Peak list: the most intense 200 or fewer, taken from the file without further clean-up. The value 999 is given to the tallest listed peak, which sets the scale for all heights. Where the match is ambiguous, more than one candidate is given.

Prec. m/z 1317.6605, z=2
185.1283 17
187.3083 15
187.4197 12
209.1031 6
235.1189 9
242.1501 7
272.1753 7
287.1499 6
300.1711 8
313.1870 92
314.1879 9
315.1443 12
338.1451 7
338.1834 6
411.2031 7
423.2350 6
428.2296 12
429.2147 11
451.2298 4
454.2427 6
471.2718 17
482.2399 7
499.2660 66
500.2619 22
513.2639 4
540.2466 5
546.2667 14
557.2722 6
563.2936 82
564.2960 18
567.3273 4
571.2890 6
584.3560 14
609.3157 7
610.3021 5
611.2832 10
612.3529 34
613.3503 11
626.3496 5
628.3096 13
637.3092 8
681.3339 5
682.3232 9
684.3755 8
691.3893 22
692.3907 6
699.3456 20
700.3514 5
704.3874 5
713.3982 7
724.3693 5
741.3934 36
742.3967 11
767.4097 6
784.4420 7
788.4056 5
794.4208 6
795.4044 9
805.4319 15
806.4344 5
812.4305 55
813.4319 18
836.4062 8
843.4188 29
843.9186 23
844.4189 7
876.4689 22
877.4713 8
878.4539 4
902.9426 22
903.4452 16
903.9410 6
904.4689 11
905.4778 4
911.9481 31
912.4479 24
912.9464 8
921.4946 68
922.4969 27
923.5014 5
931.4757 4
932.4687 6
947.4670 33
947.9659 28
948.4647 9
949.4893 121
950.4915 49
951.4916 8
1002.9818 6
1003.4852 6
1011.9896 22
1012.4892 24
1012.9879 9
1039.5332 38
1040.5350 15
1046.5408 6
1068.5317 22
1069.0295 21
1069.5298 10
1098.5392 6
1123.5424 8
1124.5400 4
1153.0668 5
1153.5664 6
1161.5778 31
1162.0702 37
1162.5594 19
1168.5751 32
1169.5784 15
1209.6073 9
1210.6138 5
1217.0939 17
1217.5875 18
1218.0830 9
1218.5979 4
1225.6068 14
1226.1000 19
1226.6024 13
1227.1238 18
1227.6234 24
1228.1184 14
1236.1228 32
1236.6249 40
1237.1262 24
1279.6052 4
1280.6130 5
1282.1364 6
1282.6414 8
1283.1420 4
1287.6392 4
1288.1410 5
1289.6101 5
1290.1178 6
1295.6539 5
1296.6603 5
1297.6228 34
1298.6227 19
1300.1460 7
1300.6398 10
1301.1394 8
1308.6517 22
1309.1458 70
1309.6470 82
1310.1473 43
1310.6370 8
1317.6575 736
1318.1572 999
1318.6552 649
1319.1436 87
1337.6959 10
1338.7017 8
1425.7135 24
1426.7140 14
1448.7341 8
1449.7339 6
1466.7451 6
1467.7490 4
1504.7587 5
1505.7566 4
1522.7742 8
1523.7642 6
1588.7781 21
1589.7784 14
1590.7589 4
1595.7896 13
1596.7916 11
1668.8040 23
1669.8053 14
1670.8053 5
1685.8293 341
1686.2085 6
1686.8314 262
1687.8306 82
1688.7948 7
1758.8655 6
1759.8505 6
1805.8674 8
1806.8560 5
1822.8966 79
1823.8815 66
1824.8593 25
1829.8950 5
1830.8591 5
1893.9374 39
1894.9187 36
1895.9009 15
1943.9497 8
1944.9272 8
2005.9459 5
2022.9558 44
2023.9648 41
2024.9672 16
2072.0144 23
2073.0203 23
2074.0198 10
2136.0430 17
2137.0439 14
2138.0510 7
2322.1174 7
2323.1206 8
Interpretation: ALQWIEAHPYKEEYANKPQRY
Reliability: 99%
Elemental formula: C122H176N32O34
Precursor mass error: +1.4 ppm
Observed mass: 2633.306 Da
Peak labels:
338.1834 y2
563.2936 y4
691.3893 y5
805.4319 y6
876.4689 y7
1039.5332 y8
1168.5751 y9
1297.6228 y10
1425.7135 y11
1588.7781 y12
1685.8293 y13
843.4188 y13²⁺
1822.8966 y14
911.9481 y14²⁺
1893.9374 y15
947.4670 y15²⁺
2022.9558 y16
1011.9896 y16²⁺
2136.0430 y17
1068.5317 y17²⁺
2322.1174 y18
1161.5778 y18²⁺
1225.6068 y19²⁺
1282.1364 y20²⁺
185.1283 b2
313.1870 b3
499.2660 b4
612.3529 b5
741.3934 b6
812.4305 b7
949.4893 b8
1046.5408 b9
1209.6073 b10
1337.6959 b11
1466.7451 b12
1595.7896 b13
1758.8655 b14
1829.8950 b15
1943.9497 b16
2072.0144 b17
1227.1238 b20²⁺
546.2667 y4-NH3
788.4056 y6-NH3
1279.6052 y10-H2O
1668.8040 y13-NH3
1805.8674 y14-NH3
902.9426 y14-H2O²⁺
2005.9459 y16-NH3
1002.9818 y16-H2O²⁺
1153.0668 y18-NH3²⁺
1217.0939 y19-NH3²⁺
482.2399 b4-NH3
724.3693 b6-NH3
794.4208 b7-H2O
795.4044 b7-NH3
931.4757 b8-H2O
932.4687 b8-NH3
1448.7341 b12-H2O
471.2718 a4
584.3560 a5
713.3982 a6
921.4946 a8
1308.6517 prec-H2O²⁺
1309.1458 prec-NH3²⁺
1317.6575 prec²⁺
209.1031 int AH
235.1189 int HP
242.1501 int LQ
272.1753 int WI-CO
287.1499 int QW-CO
300.1711 int WI
315.1443 int QW
338.1451 int EAH
411.2031 int WIE-H2O
428.2296 int LQW
429.2147 int WIE
451.2298 int IEAH
557.2722 int QWIE
314.1879 b3 M+1
564.2960 y4 M+1
692.3907 y5 M+1
742.3967 b6 M+1
806.4344 y6 M+1
813.4319 b7 M+1
843.9186 y13²⁺ M+1
844.4189 y13²⁺ M+2
877.4713 y7 M+1
903.4452 y14-H2O²⁺ M+1
903.9410 y14-H2O²⁺ M+2
912.4479 y14²⁺ M+1
912.9464 y14²⁺ M+2
922.4969 a8 M+1
923.5014 a8 M+2
947.9659 y15²⁺ M+1
948.4647 y15²⁺ M+2
950.4915 b8 M+1
951.4916 b8 M+2
1003.4852 y16-H2O²⁺ M+1
1012.4892 y16²⁺ M+1
1012.9879 y16²⁺ M+2
1040.5350 y8 M+1
1069.0295 y17²⁺ M+1
1069.5298 y17²⁺ M+2
1153.5664 y18-NH3²⁺ M+1
1162.0702 y18²⁺ M+1
1169.5784 y9 M+1
1210.6138 b10 M+1
1217.5875 y19-NH3²⁺ M+1
1218.0830 y19-NH3²⁺ M+2
1226.1000 y19²⁺ M+1
1226.6024 y19²⁺ M+2
1227.6234 b20²⁺ M+1
1228.1184 b20²⁺ M+2
1280.6130 y10-H2O M+1
1282.6414 y20²⁺ M+1
1283.1420 y20²⁺ M+2
1298.6227 y10 M+1
1309.6470 prec-NH3²⁺ M+1
1310.1473 prec-NH3²⁺ M+2
1318.1572 prec²⁺ M+1
1318.6552 prec²⁺ M+2
1338.7017 b11 M+1
1426.7140 y11 M+1
1449.7339 b12-H2O M+1
1467.7490 b12 M+1
1589.7784 y12 M+1
1596.7916 b13 M+1
1669.8053 y13-NH3 M+1
1670.8053 y13-NH3 M+2
1686.8314 y13 M+1
1687.8306 y13 M+2
1806.8560 y14-NH3 M+1
2023.9648 y16 M+1
2024.9672 y16 M+2
2073.0203 b17 M+1
2074.0198 b17 M+2
2137.0439 y17 M+1
2138.0510 y17 M+2
2323.1206 y18 M+1

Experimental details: This one is from Hermetia illucens. The study looks for antimicrobial peptides that black soldier fly larvae make when challenged with the sulfate-reducing bacterium Desulfovibrio vulgaris. Fifth-instar larvae injected with D. vulgaris were compared with untreated control larvae by peptidomics, and upregulated peptides were screened as antimicrobial candidates. The sample: material: whole larvae; time: fifth-instar larvae, 24 h after challenge; treatment: untreated control; extract: 8 M urea lysate, ultrafiltration filtrate (peptides). The peptides were measured without protease digestion. The instrument was Q Exactive HF-X, and the fragmentation method was HCD.